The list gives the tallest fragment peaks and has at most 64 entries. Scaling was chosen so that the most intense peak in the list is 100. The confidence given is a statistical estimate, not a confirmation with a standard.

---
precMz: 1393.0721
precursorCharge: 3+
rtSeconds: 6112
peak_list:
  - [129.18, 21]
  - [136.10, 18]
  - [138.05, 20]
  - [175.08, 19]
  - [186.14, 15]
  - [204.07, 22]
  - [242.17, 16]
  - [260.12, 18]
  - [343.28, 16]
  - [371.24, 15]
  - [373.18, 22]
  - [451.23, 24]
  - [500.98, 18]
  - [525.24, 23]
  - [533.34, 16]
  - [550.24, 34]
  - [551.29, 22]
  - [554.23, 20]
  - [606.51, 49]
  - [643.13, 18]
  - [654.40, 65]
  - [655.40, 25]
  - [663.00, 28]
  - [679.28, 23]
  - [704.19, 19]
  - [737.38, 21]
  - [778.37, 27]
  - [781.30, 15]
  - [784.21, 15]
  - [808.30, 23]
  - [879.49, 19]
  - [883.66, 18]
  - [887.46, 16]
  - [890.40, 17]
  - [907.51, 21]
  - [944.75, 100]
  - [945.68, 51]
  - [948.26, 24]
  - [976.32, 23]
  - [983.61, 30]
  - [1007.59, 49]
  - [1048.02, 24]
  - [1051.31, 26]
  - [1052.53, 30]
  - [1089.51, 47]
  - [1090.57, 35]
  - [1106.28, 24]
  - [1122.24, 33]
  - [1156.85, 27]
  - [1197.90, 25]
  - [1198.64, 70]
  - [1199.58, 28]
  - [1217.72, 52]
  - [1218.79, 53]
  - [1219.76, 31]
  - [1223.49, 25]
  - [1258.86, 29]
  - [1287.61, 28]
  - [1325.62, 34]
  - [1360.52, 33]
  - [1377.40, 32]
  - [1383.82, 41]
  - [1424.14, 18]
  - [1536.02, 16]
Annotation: {"y1-H2O": 129.18, "b2": 186.14, "y2-H2O": 242.17, "y2": 260.12, "y3": 373.18, "b4": 451.23, "b5": 550.24, "b10 2+": 554.23, "y6": 654.40, "y6 13C": 655.40, "b6": 679.28, "b7": 778.37, "b16 2+ or a8": 879.49, "y25 3+": 883.66, "b8-NH3": 890.40, "b8": 907.51, "b18 2+": 983.61, "y10": 1007.59, "b10-H2O": 1089.51, "b10-H2O 13C": 1090.57, "y12": 1217.72, "b26 2+": 1424.14, "y29 2+": 1536.02}
Best candidate: NAQHVEVESIPLPDMPHAPSN[+0.9840]ILIQDIPLPGAQPPSILK
How sure: low, 40%
Other possibilities: NAQHVEVESIPLPDMPHAPSNILIQ[+0.9840]DIPLPGAQPPSILK [very low, 35%]
Same sequence; the site is what is uncertain.

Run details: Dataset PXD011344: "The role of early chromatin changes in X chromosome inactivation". The biological material was derived from Mus musculus. Conditions of this sample: strain: TX1072 female embryonic stem cell line or derived clone; material: embryonic stem cell nuclear extract; extract: anti-FLAG immunoprecipitation, on-bead digest. Protease: trypsin. Setup: Orbitrap Fusion, HCD. Fragment tolerance: 0.5 m/z.